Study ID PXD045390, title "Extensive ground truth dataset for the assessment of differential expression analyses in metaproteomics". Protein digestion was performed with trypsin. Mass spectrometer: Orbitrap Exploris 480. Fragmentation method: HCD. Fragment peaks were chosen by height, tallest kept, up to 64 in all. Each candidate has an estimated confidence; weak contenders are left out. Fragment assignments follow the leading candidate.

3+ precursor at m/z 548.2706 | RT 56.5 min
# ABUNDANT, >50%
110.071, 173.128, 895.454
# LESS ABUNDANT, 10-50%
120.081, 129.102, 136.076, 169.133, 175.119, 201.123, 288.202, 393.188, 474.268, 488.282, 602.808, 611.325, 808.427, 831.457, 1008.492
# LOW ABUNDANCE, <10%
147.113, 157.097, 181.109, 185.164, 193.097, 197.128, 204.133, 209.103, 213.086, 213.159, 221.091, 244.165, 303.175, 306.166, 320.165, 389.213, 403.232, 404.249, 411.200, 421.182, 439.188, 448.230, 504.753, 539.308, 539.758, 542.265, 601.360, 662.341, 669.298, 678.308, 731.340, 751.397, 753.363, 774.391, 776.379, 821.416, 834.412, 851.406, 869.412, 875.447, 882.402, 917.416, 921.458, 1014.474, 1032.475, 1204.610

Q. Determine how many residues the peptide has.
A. Residue count: 14.

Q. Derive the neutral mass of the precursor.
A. Using (m/z − 1.00728) × 3, the mass is 1641.790 Da.

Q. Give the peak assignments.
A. H immonium = 110.071; y2 = 288.202; Y immonium = 136.076; y10^2+ = 602.808; y5 = 611.325; y4 = 474.268; y8 = 1008.492; y1 = 175.119; F immonium = 120.081; internal PV-CO = 169.133; b4-H2O = 421.182; y5^2+ = 306.166; internal AH = 209.103; b4 = 439.188; y6 = 774.391; internal PV = 197.128; a4 = 411.200; b9 = 1032.475; p-H2O^3+ = 542.265; b8-H2O = 851.406; y8^2+ = 504.753; y11-H2O^2+ = 662.341; internal AH-CO = 181.109; b8 = 869.412; b2-H2O = 213.086; y10 = 1204.610; b12-H2O^2+ = 669.298; y3 = 403.232; b9-H2O = 1014.474; y7 = 921.458; b12^2+ = 678.308

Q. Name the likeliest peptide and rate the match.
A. ETAHPVSFYHADLR
Est. probability: 99%
Other possibilities: none close
Likely co-fragmented peptide: SISGSM(ox)IGSIK, charge 2, m/z 548.29; its peaks: y1 = 147.113; b2 = 201.123; y4 = 404.249; y7 = 751.397; y8 = 808.427; y9 = 895.454